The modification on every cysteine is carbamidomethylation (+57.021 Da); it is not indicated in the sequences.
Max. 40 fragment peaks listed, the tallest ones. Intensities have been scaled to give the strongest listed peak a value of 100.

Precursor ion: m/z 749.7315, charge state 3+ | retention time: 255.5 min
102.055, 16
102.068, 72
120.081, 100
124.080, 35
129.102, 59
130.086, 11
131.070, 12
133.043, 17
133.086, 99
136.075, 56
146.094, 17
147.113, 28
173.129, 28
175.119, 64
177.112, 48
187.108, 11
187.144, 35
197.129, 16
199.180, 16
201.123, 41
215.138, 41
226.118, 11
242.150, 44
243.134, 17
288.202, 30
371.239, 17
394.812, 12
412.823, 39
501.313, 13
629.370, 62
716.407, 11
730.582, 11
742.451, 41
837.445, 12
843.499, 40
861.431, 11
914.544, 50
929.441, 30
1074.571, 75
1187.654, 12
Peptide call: IQFN(deam)DLQSLLCATLQNVLR
Assignment confidence: uncertain, 50%
Other contenders: IQFNDLQ(deam)SLLCATLQNVLR [outside chance, 30%]; IQ(deam)FNDLQSLLCATLQNVLR [outside chance, 15%]
These differ only in where the modification sits.
From protein: Importin subunit beta-1 (KPNB1, Q14974)
Taxon: Homo sapiens
Fragment annotation for the leading candidate: imm. F (120.081); y9 (1074.571); y1 (175.119); y5 (629.370); y8 (914.544); b2 (242.150); internal TL (215.138); y6 (742.451); internal SL (201.123); y7 (843.499); internal TL-CO (187.144); y2 (288.202); b8-H2O (929.441); internal SL-CO (173.129); imm. C(cam) (133.043); internal TL-H2O (197.129); y4 (501.313); y10 (1187.654)

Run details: The biological source of the sample is Homo sapiens. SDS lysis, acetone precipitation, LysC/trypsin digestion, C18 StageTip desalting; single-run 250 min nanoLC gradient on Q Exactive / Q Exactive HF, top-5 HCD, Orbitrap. Conditions of this sample: material: cell line; strain: OVCA433. Protease for the digest: trypsin. Method used for fragmentation: HCD.